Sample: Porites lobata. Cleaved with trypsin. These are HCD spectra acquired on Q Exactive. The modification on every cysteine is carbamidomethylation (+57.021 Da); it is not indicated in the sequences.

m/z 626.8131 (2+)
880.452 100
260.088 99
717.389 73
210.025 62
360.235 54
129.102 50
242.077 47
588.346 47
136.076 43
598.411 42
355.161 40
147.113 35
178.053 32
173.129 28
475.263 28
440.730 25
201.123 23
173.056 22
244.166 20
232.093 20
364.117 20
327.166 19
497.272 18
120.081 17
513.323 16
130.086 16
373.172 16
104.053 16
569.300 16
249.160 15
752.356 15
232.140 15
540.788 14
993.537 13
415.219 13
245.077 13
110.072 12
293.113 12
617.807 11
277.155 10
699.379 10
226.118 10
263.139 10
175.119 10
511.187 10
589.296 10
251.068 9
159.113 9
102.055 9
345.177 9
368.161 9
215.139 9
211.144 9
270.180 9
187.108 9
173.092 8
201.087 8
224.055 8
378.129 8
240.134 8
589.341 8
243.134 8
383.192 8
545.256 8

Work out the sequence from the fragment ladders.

Charge 2+ and m/z 626.8131 put the neutral mass of the precursor at 1251.612 Da.

Beginning at water plus a proton (19.018), read the y ions from the C-terminus:
y1 147.113: +128.095 = K
y3 360.235: +213.122 = a gap consistent with G + R, or N + V
y4 475.263: +115.028 = D
y5 588.346: +113.083 = L/I
y6 717.389: +129.043 = E
y7 880.452: +163.063 = Y
y8 993.537: +113.085 = L/I
MH+ - last y ion: 259.08 = a gap consistent with C(+57.02) + V, or M + Q

In the b series, reading runs from the N-terminus and begins at a proton (1.007):
b2 173.056: +172.049 = a gap consistent with D + G
b3 260.088: +87.032 = S
b4 373.172: +113.084 = L/I

From these steps alone: [gap 172.049]SLYELD[gap 213.122]K. Leu and Ile weigh the same, so both are written L.

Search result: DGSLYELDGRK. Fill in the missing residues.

The gap of 172.049 is DG, calculated 172.048.
The gap of 213.122 is GR, calculated 213.123.
Total: 1251.610 Da calculated, 1251.612 Da from the precursor.

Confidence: 99%
Interpreted peaks: y1 at 147.113; y3 at 360.235; y4 at 475.263; y5 at 588.346; y6 at 717.389; y7 at 880.452; y7²⁺ at 440.730; y8 at 993.537; y8²⁺ at 497.272; y9²⁺ at 540.788; y10²⁺ at 569.300; b2 at 173.056; b3 at 260.088; b4 at 373.172; y1-H2O at 129.102; y1-NH3 at 130.086; y6-H2O at 699.379; b3-H2O at 242.077; b4-H2O at 355.161; a3 at 232.093; a4 at 345.177; precursor-H2O²⁺ at 617.807; int. SL-CO at 173.129; int. SL at 201.123; int. EL-CO at 215.139; int. EL at 243.134; int. LY-CO at 249.160; int. LY at 277.155; int. YE at 293.113; imm. E at 102.055; imm. Y at 136.076